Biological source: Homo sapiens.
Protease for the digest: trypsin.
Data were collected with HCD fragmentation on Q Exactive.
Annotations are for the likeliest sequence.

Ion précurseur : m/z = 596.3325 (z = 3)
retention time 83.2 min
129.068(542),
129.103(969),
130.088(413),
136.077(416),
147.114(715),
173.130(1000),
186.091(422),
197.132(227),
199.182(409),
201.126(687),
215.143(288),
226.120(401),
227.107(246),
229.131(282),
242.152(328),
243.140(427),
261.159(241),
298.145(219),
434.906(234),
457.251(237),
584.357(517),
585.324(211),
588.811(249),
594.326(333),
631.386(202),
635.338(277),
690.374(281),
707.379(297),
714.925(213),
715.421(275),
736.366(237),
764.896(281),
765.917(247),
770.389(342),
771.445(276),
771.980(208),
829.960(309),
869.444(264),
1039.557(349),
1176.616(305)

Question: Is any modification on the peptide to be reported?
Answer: No, none.

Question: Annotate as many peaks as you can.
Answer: 147.114 y1 +K, 261.159 y2 +N, 770.389 y6, 869.444 y7 +V, 1039.557 y9 +GL, 1176.616 y10 +H, 588.811 y10++, 765.917 y13++ +LLQ, 829.960 y15++ +GA, 129.068 b2 +GA, 186.091 b3 +G, 690.374 b14++, 129.103 y1-H2O, 130.088 y1-NH3, 594.326 b7-NH3, 242.152 int(GAL)

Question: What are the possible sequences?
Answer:
1) GAGALLQHGLVNFTFNK: 0.99

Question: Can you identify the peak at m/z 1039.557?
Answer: The ion observed at m/z 1039.557 is y9. It represents the last 9 residues (GLVNFTFNK), charge 1+.

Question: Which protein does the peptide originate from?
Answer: Serine--tRNA ligase, mitochondrial (SARS2, Q9NP81), residues 233 to 249.